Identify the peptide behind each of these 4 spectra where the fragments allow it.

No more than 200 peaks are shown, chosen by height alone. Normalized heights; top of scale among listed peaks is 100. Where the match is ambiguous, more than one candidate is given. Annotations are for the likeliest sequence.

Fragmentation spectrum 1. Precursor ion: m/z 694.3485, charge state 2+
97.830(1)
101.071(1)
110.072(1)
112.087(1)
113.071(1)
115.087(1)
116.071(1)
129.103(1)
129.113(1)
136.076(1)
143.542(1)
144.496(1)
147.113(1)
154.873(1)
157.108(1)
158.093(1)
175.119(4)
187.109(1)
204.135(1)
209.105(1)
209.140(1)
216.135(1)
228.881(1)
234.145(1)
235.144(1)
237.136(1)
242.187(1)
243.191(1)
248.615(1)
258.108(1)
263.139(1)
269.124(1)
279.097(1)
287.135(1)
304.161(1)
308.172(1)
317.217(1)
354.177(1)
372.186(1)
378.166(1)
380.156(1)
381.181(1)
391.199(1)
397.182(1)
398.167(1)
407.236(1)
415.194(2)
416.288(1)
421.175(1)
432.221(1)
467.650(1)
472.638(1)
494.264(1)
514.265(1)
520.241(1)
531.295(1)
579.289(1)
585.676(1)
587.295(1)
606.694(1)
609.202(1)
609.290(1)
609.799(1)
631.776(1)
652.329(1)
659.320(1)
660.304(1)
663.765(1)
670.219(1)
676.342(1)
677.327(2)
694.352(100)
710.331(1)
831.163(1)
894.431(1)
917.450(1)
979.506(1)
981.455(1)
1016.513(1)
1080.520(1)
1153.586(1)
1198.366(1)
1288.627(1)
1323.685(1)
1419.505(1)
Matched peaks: 147.113 is y1; 234.145 is y2; 381.181 is y3; 494.264 is y4; 710.331 is y6; 981.455 is y8; 1080.520 is y9; 609.290 is y10²⁺; 1288.627 is y11; 308.172 is b3; 407.236 is b4; 579.289 is b5; 894.431 is b8; 129.103 is y1-H2O; 216.135 is y2-H2O; 1153.586 is y10-CH4SO; 694.352 is parent²⁺; 110.072 is immonium H
Ranked matches:
  VAHVD(+57.02)VSEIM(+15.99)SK	weak, 40%

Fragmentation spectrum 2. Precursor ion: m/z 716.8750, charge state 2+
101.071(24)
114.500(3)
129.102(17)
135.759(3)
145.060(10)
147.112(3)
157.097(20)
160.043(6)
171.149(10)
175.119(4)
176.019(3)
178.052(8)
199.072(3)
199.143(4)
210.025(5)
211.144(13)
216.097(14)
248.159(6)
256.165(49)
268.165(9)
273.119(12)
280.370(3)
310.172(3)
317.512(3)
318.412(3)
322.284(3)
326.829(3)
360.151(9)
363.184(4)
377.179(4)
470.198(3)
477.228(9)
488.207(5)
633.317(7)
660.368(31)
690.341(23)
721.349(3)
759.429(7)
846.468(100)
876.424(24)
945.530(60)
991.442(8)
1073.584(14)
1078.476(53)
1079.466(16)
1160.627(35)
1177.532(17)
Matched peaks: 175.119 is y1; 660.368 is y6; 759.429 is y7; 846.468 is y8; 945.530 is y9; 1073.584 is y10; 1160.627 is y11; 145.060 is b2; 273.119 is b3; 360.151 is b4; 488.207 is b5; 470.198 is b5-H2O; 216.097 is int(QS); 101.071 is immonium Q
Ranked matches:
  SGQSQVSVS(+27.99)LSGIR	weak, 45%
  SGQSQVSVSLS(+27.99)GIR	weak, 45%
The site of the modification is ambiguous.

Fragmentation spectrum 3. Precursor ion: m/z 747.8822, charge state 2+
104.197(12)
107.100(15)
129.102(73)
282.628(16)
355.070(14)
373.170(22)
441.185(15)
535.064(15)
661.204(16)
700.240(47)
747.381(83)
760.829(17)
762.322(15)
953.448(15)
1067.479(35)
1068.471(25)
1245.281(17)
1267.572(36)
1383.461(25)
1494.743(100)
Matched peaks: 953.448 is y7; 1067.479 is y8; 1267.572 is y10
Ranked matches:
  KVTVNEVNYTD(+57.02)R	very weak, 20%
  KVTVNE(+57.02)VNYTDR	very weak, 20%
The site of the modification is ambiguous.

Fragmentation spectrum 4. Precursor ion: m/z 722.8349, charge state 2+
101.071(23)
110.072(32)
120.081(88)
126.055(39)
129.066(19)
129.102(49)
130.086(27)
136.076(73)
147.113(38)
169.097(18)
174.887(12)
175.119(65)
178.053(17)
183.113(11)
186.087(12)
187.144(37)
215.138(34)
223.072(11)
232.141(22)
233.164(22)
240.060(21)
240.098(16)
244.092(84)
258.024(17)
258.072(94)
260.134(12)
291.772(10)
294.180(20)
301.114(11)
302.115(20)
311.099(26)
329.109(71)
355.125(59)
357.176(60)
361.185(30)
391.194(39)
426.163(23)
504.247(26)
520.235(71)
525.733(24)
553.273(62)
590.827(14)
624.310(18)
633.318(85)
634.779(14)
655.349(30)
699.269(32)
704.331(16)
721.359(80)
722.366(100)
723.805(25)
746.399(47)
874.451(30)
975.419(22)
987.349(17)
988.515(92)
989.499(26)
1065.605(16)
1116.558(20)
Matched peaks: 175.119 is y1; 391.194 is y3; 520.235 is y4; 633.318 is y5; 746.399 is y6; 874.451 is y7; 988.515 is y8; 1116.558 is y9; 258.072 is b2; 329.109 is b3; 699.269 is b6; 240.060 is b2-H2O; 311.099 is b3-H2O; 301.114 is a3; 101.071 is immonium Q
Ranked matches:
  (+27.99)-DNAQNQLLESER	moderate, 70%

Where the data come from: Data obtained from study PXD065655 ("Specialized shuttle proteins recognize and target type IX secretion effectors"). Biological source: Flavobacterium johnsoniae. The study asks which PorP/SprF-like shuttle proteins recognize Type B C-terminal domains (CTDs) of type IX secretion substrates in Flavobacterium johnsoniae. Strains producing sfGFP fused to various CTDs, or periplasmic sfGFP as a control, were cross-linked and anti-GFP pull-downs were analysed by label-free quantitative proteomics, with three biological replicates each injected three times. Proteins were subjected to digestion with trypsin. The instrument in this experiment was Q Exactive Plus. Charge deconvolution was applied to those fragments whose charge was readable.